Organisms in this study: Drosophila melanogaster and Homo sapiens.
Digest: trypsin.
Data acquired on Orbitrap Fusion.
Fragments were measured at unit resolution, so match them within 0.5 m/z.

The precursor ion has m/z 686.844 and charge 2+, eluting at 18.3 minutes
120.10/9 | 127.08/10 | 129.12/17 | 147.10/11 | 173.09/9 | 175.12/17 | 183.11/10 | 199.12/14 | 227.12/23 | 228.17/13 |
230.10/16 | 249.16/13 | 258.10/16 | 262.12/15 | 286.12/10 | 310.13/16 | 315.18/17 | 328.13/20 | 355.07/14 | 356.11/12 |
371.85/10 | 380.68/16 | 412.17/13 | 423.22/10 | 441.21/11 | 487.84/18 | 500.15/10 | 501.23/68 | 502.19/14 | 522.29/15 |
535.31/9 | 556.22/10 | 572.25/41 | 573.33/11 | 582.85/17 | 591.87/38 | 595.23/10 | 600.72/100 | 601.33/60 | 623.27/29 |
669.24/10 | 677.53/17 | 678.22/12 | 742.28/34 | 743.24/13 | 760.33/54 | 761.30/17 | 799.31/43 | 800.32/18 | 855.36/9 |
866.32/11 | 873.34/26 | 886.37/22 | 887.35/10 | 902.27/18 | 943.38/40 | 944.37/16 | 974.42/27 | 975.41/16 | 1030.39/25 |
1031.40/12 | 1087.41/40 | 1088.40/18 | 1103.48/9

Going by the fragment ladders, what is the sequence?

Precursor m/z = 686.844, charge = 2+, neutral mass = 1371.673 Da.

y ions, from the C-terminus, starting at water plus a proton (19.018):
y1 175.12: +156.10 = R
y2 262.12: +87.00 = S
y4 522.29: +260.17 = a gap (could be E + M, or F + L/I, or L/I + M(+15.99), or P + Y, in either order)
y5 623.27: +100.98 = T
y6 760.33: +137.06 = H
y7 873.34: +113.01 = L/I
y8 974.42: +101.08 = T
y9 1103.48: +129.06 = E
The last y ion falls 269.20 short of MH+, which corresponds to a gap (could be L/I + R, in either order)

b series, N-terminal end first, starting from the mass of a proton (1.007):
b2 173.09: +172.08 = a gap (could be A + T, or D + G, in either order)
b ion 500.15: +327.06 = a gap, left open

Joining the ladders at b 173.09 and y 1103.48: 97.12 = P

What the steps support is (172.08 Da)PETLHT(260.17 Da)SR; they leave the rest open. L = Leu or Ile.

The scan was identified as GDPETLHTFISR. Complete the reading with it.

- GD: calculated 172.048, observed 172.08
- FI: calculated 260.152, observed 260.17
Calculated mass 1371.678 Da; observed 1371.673 Da.

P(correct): 99%
Peaks accounted for: 120.10 = immonium F, 173.09 = b2, 175.12 = y1, 262.12 = y2, 380.68 = y6^2, 487.84 = y8^2, 500.15 = b5, 522.29 = y4, 591.87 = y10-18^2, 595.23 = b6-18, 600.72 = y10^2, 623.27 = y5, 760.33 = y6, 761.30 = y6 M+1, 855.36 = y7-18, 873.34 = y7, 974.42 = y8, 975.41 = y8 M+1, 1103.48 = y9